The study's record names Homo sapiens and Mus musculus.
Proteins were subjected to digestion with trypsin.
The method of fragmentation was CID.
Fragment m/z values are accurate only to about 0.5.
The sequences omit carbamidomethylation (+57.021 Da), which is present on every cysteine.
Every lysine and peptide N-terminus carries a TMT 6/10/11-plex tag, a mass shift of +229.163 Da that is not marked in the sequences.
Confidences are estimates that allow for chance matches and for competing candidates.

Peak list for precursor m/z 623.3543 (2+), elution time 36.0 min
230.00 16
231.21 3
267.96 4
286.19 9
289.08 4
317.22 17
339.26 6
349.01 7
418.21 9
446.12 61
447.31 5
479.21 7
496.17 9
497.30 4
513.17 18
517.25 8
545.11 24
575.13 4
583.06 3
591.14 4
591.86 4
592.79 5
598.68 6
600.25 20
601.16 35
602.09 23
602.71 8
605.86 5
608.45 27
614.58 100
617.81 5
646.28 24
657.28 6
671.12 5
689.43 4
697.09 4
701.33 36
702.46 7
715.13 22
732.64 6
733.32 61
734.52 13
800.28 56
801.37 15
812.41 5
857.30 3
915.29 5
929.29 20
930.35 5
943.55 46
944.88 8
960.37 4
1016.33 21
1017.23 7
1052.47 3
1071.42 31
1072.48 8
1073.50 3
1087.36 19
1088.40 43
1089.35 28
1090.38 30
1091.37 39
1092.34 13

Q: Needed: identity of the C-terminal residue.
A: The residue is arginine (R).

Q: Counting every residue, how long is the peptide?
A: Its length is 9 residues.

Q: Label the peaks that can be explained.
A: 513.17: y_4, 600.25: y_5, 701.33: y_6, 800.28: y_7, 929.29: y_8, 317.22: b_1, 446.12: b_2, 545.11: b_3, 646.28: b_4, 733.32: b_5, 943.55: b_7, 1071.42: b_8, 286.19: y_2-NH3, 496.17: y_4-NH3, 812.41: b_6-H2O, 289.08: a_1, 418.21: a_2, 517.25: a_3, 614.58: parent-H2O(2+), 447.31: b_2 13C, 497.30: y_4-NH3 13C, 702.46: y_6 13C, 734.52: b_5 13C, 801.37: y_7 13C, 930.35: y_8 13C, 1072.48: b_8 13C

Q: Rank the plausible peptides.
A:
1) SEVTSPIQR | 99%

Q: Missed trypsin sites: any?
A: The peptide contains none.

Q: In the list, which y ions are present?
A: y4, y5, y6, y7 and y8.

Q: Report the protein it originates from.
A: Pleckstrin homology domain containing, family A member 5 (Plekha5, E9Q6H8, Mus musculus), residues 570 to 578.

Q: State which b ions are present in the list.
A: b1, b2, b3, b4, b5, b7 and b8.